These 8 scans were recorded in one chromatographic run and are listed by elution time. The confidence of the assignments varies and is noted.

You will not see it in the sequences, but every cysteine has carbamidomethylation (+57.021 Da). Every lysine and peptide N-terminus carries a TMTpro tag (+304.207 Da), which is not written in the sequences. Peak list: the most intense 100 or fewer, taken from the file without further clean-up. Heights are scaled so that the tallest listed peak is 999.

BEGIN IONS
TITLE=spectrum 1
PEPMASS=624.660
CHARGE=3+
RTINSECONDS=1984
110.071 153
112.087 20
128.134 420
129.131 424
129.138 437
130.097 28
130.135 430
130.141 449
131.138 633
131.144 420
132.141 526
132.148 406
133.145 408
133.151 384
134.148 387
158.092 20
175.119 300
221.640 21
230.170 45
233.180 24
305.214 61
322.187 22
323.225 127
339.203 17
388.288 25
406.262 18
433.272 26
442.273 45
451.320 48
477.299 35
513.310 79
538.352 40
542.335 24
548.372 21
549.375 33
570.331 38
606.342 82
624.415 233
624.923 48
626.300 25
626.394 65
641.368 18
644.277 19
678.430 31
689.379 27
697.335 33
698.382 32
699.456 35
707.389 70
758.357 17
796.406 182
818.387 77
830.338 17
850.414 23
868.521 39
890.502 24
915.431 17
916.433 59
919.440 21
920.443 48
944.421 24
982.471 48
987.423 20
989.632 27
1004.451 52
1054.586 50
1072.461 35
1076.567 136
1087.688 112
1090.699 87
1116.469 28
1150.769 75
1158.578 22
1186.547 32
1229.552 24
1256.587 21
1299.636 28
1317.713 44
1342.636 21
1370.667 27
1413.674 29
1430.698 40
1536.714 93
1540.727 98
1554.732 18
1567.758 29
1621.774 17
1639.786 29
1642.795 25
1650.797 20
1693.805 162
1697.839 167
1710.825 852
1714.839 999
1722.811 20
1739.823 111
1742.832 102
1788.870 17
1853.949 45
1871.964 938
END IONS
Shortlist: {"HALLEADVAAHQDR with a sodium ion in place of a proton (+21.982 Da); the site is not settled": 0.90}
Observed mass: 1870.958 Da
What each peak is:
m/z 110.071: Imm-H
m/z 112.087: Imm-R-NH3
m/z 128.134: tag reporter
m/z 129.131: tag reporter
m/z 129.138: tag reporter
m/z 130.135: tag reporter
m/z 130.141: tag reporter
m/z 131.138: tag reporter
m/z 131.144: tag reporter
m/z 132.141: tag reporter
m/z 132.148: tag reporter
m/z 133.145: tag reporter
m/z 133.151: tag reporter
m/z 134.148: tag reporter
m/z 158.092: y1-NH3
m/z 175.119: y1
m/z 221.640: b1 2+
m/z 305.214: intact tag
m/z 442.273: b1
m/z 513.310: b2
m/z 626.300: y5
m/z 626.394: b3
m/z 697.335: y6
m/z 796.406: y7
m/z 890.502: b5
m/z 982.471: y9
m/z 1076.567: b7
m/z 1116.469: y10-NH3
m/z 1229.552: y11-NH3
m/z 1317.713: b10
m/z 1342.636: y12-NH3
m/z 1413.674: y13-NH3
m/z 1430.698: y13
m/z 1697.839: b13
m/z 1871.964: precursor

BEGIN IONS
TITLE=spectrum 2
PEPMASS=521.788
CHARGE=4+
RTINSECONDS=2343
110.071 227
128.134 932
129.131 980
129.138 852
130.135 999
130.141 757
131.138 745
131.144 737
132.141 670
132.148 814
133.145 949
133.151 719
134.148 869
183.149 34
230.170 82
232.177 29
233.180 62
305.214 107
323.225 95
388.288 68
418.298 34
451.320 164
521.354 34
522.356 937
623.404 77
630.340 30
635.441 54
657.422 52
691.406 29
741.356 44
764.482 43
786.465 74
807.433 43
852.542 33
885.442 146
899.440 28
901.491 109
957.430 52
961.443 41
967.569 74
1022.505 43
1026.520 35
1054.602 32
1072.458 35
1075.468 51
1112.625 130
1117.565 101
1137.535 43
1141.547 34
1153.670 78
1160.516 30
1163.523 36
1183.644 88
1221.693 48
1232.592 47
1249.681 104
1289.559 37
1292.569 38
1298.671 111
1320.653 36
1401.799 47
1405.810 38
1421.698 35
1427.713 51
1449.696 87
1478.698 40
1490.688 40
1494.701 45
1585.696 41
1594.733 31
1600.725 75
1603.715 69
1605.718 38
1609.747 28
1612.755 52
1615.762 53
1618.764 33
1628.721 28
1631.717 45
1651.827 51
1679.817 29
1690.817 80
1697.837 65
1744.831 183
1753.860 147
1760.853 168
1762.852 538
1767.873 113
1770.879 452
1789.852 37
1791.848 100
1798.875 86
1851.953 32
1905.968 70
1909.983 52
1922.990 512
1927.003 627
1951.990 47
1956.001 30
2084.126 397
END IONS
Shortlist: {"KDDTDDEIAK plus a sodium ion in place of a proton (+21.982 Da), site not determined": 0.40}
Observed mass: 2083.123 Da
What each peak is:
m/z 128.134: tag reporter
m/z 129.131: tag reporter
m/z 129.138: tag reporter
m/z 130.135: tag reporter
m/z 130.141: tag reporter
m/z 131.138: tag reporter
m/z 131.144: tag reporter
m/z 132.141: tag reporter
m/z 132.148: tag reporter
m/z 133.145: tag reporter
m/z 133.151: tag reporter
m/z 134.148: tag reporter
m/z 305.214: intact tag
m/z 451.320: y1
m/z 635.441: y3
m/z 786.465: y4
m/z 852.542: b2
m/z 901.491: y5
m/z 967.569: b3
m/z 1117.565: y7
m/z 1183.644: b5
m/z 1232.592: y8
m/z 1298.671: b6
m/z 1421.698: a7
m/z 1449.696: b7
m/z 2084.126: precursor

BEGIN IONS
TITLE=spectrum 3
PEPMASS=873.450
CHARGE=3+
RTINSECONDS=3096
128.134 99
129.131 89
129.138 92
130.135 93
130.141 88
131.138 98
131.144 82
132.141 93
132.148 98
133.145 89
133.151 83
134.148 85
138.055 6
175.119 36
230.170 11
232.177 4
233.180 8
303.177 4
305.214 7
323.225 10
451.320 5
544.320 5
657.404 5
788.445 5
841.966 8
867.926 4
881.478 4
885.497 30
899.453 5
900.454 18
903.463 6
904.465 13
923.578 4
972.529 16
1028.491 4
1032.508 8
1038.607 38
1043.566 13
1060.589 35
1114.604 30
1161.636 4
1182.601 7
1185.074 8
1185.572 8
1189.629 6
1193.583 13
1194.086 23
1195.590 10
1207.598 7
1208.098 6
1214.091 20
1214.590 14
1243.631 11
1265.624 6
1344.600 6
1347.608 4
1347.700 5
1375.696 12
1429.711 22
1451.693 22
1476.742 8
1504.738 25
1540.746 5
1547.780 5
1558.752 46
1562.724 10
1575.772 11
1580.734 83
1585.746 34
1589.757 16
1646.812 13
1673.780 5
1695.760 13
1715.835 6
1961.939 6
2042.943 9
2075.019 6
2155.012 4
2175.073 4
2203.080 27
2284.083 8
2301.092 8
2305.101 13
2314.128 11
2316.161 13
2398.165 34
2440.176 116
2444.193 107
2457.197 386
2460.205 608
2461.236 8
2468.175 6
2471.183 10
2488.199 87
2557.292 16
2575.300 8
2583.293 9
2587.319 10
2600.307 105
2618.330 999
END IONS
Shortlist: {"GKEDEGEEAASPMLQIQR with a sodium ion in place of a proton (+21.982 Da) (unlocalised)": 0.90}
Observed mass: 2617.328 Da
What each peak is:
m/z 128.134: tag reporter
m/z 129.131: tag reporter
m/z 129.138: tag reporter
m/z 130.135: tag reporter
m/z 130.141: tag reporter
m/z 131.138: tag reporter
m/z 131.144: tag reporter
m/z 132.141: tag reporter
m/z 132.148: tag reporter
m/z 133.145: tag reporter
m/z 133.151: tag reporter
m/z 134.148: tag reporter
m/z 175.119: y1
m/z 303.177: y2
m/z 305.214: intact tag
m/z 544.320: y4
m/z 657.404: y5
m/z 788.445: y6
m/z 885.497: y7
m/z 923.578: b3
m/z 972.529: y8
m/z 1038.607: b4
m/z 1043.566: y9
m/z 1114.604: y10
m/z 1161.636: a5
m/z 1189.629: b5
m/z 1214.091: b17-NH3 2+
m/z 1214.590: b17-NH3 2+ 13C
m/z 1347.700: a7
m/z 1375.696: b7
m/z 1429.711: y13
m/z 1476.742: a8
m/z 1504.738: b8
m/z 1547.780: a9
m/z 1558.752: b9-NH3
m/z 1562.724: y14-H2O
m/z 1575.772: b9
m/z 1580.734: y14
m/z 1646.812: b10
m/z 1695.760: y15
m/z 1715.835: b11-H2O
m/z 1961.939: b13
m/z 2075.019: b14
m/z 2175.073: a15
m/z 2203.080: b15
m/z 2316.161: b16
m/z 2618.330: precursor

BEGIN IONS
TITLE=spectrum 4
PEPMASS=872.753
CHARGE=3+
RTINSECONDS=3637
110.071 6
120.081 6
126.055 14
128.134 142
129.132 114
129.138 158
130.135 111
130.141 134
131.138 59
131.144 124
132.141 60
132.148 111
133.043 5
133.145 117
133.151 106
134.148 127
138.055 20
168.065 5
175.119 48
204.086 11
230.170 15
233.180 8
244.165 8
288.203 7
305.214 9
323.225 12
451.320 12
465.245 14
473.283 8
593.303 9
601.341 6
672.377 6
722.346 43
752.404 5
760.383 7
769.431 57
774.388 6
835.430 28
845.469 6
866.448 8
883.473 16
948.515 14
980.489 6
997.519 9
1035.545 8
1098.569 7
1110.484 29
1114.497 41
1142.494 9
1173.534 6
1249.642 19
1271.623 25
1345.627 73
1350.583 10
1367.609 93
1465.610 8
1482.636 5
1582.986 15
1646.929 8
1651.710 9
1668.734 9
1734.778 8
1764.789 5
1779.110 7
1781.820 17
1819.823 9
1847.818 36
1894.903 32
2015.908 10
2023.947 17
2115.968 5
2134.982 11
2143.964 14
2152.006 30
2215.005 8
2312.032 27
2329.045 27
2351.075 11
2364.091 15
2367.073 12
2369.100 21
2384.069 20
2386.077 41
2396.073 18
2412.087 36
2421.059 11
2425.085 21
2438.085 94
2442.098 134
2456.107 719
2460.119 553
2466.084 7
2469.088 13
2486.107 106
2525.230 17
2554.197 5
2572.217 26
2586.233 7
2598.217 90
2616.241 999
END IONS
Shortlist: {"CQEILSVDCSTNNPAQANLR + a sodium ion in place of a proton (+21.982 Da) (site open)": 0.90}
Observed mass: 2615.237 Da
What each peak is:
m/z 128.134: tag reporter
m/z 129.132: tag reporter
m/z 129.138: tag reporter
m/z 130.135: tag reporter
m/z 130.141: tag reporter
m/z 131.138: tag reporter
m/z 131.144: tag reporter
m/z 132.141: tag reporter
m/z 132.148: tag reporter
m/z 133.043: Imm-C(cam)
m/z 133.145: tag reporter
m/z 133.151: tag reporter
m/z 134.148: tag reporter
m/z 175.119: y1
m/z 288.203: y2
m/z 305.214: intact tag
m/z 465.245: b1
m/z 473.283: y4
m/z 593.303: b2
m/z 601.341: y5
m/z 672.377: y6
m/z 722.346: b3
m/z 752.404: y7-NH3
m/z 769.431: y7
m/z 835.430: b4
m/z 866.448: y8-NH3
m/z 883.473: y8
m/z 948.515: b5
m/z 980.489: y9-NH3
m/z 997.519: y9
m/z 1035.545: b6
m/z 1098.569: y10
m/z 1271.623: b8
m/z 1345.627: y12
m/z 1465.610: y13-NH3
m/z 1482.636: y13
m/z 1651.710: y15-NH3
m/z 1668.734: y15
m/z 1764.789: y16-NH3
m/z 1781.820: y16
m/z 1819.823: a13
m/z 1847.818: b13
m/z 1894.903: y17
m/z 2015.908: b15
m/z 2023.947: y18
m/z 2115.968: a16
m/z 2134.982: y19-NH3
m/z 2143.964: b16
m/z 2152.006: y19
m/z 2215.005: b17
m/z 2312.032: b18-NH3
m/z 2329.045: b18
m/z 2425.085: b19-NH3
m/z 2616.241: precursor

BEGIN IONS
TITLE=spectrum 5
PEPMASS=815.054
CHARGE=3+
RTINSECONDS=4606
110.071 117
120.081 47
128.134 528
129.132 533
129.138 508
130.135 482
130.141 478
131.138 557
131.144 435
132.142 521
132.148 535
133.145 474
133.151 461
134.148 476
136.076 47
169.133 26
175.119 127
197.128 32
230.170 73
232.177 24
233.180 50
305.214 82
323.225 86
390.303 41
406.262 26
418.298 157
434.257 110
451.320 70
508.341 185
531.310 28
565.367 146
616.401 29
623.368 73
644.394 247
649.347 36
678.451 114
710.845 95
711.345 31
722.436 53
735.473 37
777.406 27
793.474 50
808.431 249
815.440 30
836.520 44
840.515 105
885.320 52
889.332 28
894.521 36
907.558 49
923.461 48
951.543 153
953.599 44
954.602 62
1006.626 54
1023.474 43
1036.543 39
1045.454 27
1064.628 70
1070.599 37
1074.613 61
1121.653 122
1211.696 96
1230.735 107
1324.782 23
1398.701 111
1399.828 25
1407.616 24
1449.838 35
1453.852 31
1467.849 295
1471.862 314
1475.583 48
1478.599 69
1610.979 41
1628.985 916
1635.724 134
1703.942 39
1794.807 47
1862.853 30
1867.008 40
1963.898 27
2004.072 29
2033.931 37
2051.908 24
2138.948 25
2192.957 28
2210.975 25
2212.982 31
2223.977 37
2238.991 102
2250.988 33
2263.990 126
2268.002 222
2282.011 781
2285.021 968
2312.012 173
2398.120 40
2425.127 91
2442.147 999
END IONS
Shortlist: {"SQEQMDNFTLDINTAYAR with a sodium ion in place of a proton (+21.982 Da); the site is not settled": 0.40}
Observed mass: 2442.140 Da
What each peak is:
m/z 120.081: Imm-F
m/z 128.134: tag reporter
m/z 129.132: tag reporter
m/z 129.138: tag reporter
m/z 130.135: tag reporter
m/z 130.141: tag reporter
m/z 131.138: tag reporter
m/z 131.144: tag reporter
m/z 132.142: tag reporter
m/z 132.148: tag reporter
m/z 133.145: tag reporter
m/z 133.151: tag reporter
m/z 134.148: tag reporter
m/z 136.076: Imm-Y
m/z 175.119: y1
m/z 305.214: intact tag
m/z 649.347: b3
m/z 777.406: b4
m/z 808.431: y7
m/z 923.461: y8
m/z 1036.543: y9
m/z 1045.454: b6
m/z 1398.701: y12
m/z 1407.616: b9
m/z 1635.724: b11
m/z 1794.807: y15
m/z 1862.853: b13
m/z 1963.898: b14
m/z 2051.908: y17

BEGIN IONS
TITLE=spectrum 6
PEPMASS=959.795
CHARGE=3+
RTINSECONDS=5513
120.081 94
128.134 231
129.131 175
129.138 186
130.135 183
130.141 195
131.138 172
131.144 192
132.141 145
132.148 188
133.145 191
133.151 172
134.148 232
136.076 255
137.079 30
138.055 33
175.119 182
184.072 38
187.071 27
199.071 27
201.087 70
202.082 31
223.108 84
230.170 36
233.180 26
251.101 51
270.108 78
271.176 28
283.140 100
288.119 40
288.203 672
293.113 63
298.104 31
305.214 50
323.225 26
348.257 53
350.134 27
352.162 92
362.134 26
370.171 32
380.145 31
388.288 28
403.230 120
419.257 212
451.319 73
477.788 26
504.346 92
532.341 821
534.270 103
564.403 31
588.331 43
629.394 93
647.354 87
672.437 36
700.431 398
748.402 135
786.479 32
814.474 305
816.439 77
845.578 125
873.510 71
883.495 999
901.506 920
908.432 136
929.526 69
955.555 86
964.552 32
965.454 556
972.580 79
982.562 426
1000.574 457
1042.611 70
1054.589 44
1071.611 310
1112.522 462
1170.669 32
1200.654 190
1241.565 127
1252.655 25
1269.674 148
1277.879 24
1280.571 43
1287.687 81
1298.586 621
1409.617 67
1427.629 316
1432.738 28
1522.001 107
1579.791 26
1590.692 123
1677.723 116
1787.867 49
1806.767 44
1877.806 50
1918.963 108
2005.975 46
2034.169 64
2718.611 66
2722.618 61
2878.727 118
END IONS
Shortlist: {"NLPANSVAESYEGEFGCTLMDLR": 0.99}
PTMs: only the fixed ones; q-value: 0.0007; Observed mass: 2876.363 Da
What each peak is:
m/z 120.081: Imm-F
m/z 128.134: tag reporter
m/z 129.131: tag reporter
m/z 129.138: tag reporter
m/z 130.135: tag reporter
m/z 130.141: tag reporter
m/z 131.138: tag reporter
m/z 131.144: tag reporter
m/z 132.141: tag reporter
m/z 132.148: tag reporter
m/z 133.145: tag reporter
m/z 133.151: tag reporter
m/z 134.148: tag reporter
m/z 136.076: Imm-Y
m/z 137.079: Imm-Y 13C
m/z 175.119: y1
m/z 184.072: int NS-H2O
m/z 187.071: int EG
m/z 201.087: int AE
m/z 202.082: int NS
m/z 223.108: int SY-CO
m/z 251.101: int SY
m/z 270.108: int AES-H2O
m/z 271.176: y2-NH3
m/z 283.140: int PAN
m/z 288.119: int AES
m/z 288.203: y2
m/z 293.113: int YE
m/z 305.214: intact tag
m/z 350.134: int YEG
m/z 362.134: int ESY-H2O
m/z 370.171: int PANS
m/z 380.145: int ESY
m/z 403.230: y3
m/z 419.257: b1
m/z 504.346: a2
m/z 532.341: b2
m/z 534.270: y4
m/z 629.394: b3
m/z 647.354: y5
m/z 672.437: a4
m/z 700.431: b4
m/z 748.402: y6
m/z 786.479: a5
m/z 814.474: b5
m/z 873.510: a6
m/z 883.495: b6-H2O
m/z 901.506: b6
m/z 908.432: y7
m/z 965.454: y8
m/z 972.580: a7
m/z 982.562: b7-H2O
m/z 1000.574: b7
m/z 1054.589: b8-NH3
m/z 1071.611: b8
m/z 1112.522: y9
m/z 1200.654: b9
m/z 1241.565: y10
m/z 1269.674: b10-H2O
m/z 1280.571: y11-H2O
m/z 1287.687: b10
m/z 1298.586: y11
m/z 1409.617: y12-H2O
m/z 1427.629: y12
m/z 1432.738: b11-H2O
m/z 1579.791: b12
m/z 1590.692: y13
m/z 1677.723: y14
m/z 1806.767: y15
m/z 1877.806: y16

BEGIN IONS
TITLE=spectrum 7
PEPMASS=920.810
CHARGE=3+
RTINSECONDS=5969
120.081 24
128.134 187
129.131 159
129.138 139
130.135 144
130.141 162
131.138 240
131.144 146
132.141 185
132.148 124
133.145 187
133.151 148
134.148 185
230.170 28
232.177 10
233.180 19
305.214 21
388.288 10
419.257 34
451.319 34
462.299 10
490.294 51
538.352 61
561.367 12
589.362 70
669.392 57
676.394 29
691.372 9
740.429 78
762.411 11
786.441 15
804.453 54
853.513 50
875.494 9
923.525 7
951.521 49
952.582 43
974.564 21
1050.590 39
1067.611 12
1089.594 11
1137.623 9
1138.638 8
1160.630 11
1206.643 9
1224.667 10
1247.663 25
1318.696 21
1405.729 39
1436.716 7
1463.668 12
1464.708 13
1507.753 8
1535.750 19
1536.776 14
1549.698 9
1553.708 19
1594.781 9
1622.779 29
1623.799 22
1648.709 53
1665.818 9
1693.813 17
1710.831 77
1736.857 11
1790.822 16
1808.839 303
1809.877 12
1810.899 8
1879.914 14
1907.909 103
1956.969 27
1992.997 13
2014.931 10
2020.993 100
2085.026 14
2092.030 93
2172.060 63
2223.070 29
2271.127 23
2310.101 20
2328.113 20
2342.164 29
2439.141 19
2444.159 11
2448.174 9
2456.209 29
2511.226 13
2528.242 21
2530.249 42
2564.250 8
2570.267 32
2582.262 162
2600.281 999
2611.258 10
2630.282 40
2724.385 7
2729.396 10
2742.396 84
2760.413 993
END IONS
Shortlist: {"NAVSQFVSSMSASADVLAMSK plus a sodium ion in place of a proton (+21.982 Da), site not determined": 0.90}
Taxon: Rattus norvegicus; Observed mass: 2759.408 Da
What each peak is:
m/z 120.081: Imm-F
m/z 128.134: tag reporter
m/z 129.131: tag reporter
m/z 129.138: tag reporter
m/z 130.135: tag reporter
m/z 130.141: tag reporter
m/z 131.138: tag reporter
m/z 131.144: tag reporter
m/z 132.141: tag reporter
m/z 132.148: tag reporter
m/z 133.145: tag reporter
m/z 133.151: tag reporter
m/z 134.148: tag reporter
m/z 305.214: intact tag
m/z 419.257: b1
m/z 451.319: y1
m/z 462.299: a2
m/z 490.294: b2
m/z 538.352: y2
m/z 561.367: a3
m/z 589.362: b3
m/z 669.392: y3
m/z 676.394: b4
m/z 740.429: y4
m/z 786.441: b5-H2O
m/z 804.453: b5
m/z 853.513: y5
m/z 923.525: a6
m/z 951.521: b6
m/z 952.582: y6
m/z 1050.590: b7
m/z 1089.594: y7
m/z 1137.623: b8
m/z 1160.630: y8
m/z 1206.643: b9-H2O
m/z 1247.663: y9
m/z 1318.696: y10
m/z 1405.729: y11
m/z 1536.776: y12
m/z 1693.813: y14-NH3
m/z 1710.831: y14
m/z 1790.822: b15-H2O
m/z 1808.839: b15
m/z 1879.914: a16
m/z 1907.909: b16
m/z 1956.969: y16
m/z 1992.997: a17
m/z 2020.993: b17
m/z 2085.026: y17
m/z 2092.030: b18
m/z 2172.060: y18
m/z 2223.070: b19
m/z 2271.127: y19
m/z 2310.101: b20
m/z 2342.164: y20
m/z 2760.413: precursor

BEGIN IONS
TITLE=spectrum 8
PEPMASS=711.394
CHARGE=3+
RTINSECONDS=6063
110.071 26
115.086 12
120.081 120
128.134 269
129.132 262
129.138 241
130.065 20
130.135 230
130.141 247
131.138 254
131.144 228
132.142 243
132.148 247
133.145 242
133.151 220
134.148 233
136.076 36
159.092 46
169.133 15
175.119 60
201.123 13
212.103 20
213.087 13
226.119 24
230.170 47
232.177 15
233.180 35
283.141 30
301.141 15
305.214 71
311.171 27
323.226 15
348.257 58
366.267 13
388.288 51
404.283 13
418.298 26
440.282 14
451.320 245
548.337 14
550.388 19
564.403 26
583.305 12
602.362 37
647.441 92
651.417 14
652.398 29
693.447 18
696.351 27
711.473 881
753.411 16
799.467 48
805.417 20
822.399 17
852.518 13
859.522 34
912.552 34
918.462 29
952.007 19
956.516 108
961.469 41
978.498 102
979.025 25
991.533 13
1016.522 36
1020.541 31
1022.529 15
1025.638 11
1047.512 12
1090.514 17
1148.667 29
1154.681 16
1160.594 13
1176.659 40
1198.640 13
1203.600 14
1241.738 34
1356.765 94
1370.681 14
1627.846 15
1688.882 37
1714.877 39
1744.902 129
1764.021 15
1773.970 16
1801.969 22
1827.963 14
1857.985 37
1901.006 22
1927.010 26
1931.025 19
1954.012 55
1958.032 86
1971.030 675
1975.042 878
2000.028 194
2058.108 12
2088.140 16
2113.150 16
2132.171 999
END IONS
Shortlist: {"LSFFLLEPGAETGLVGR and a sodium ion in place of a proton (+21.982 Da), position not fixed by the fragments": 0.40}
Observed mass: 2131.160 Da
What each peak is:
m/z 120.081: Imm-F
m/z 128.134: tag reporter
m/z 129.132: tag reporter
m/z 129.138: tag reporter
m/z 130.135: tag reporter
m/z 130.141: tag reporter
m/z 131.138: tag reporter
m/z 131.144: tag reporter
m/z 132.142: tag reporter
m/z 132.148: tag reporter
m/z 133.145: tag reporter
m/z 133.151: tag reporter
m/z 134.148: tag reporter
m/z 175.119: y1
m/z 305.214: intact tag
m/z 418.298: b1
m/z 602.362: y6
m/z 652.398: b3
m/z 799.467: b4
m/z 805.417: y15-H2O 2+
m/z 912.552: b5
m/z 956.516: y10
m/z 1025.638: b6
m/z 1090.514: y11-NH3
m/z 1148.667: a7
m/z 1176.659: b7
m/z 1203.600: y12-NH3
m/z 1627.846: y15
m/z 1688.882: b13
m/z 1714.877: y16
m/z 1773.970: a14
m/z 1801.969: b14
m/z 2132.171: precursor

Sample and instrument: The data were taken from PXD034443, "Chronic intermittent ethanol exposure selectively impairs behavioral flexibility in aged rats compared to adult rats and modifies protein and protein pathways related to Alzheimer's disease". Source organism: Rattus norvegicus. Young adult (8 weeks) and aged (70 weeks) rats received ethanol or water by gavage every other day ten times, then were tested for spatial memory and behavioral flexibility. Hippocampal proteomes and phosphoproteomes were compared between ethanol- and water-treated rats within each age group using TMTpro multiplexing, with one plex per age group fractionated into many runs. Conditions of this sample: material: hippocampus; time: aged (70 weeks old at start); tmt mix: ethanol gavage and water gavage rats; fraction: 18. Protein cleavage by trypsin. Data acquired on Q Exactive HF.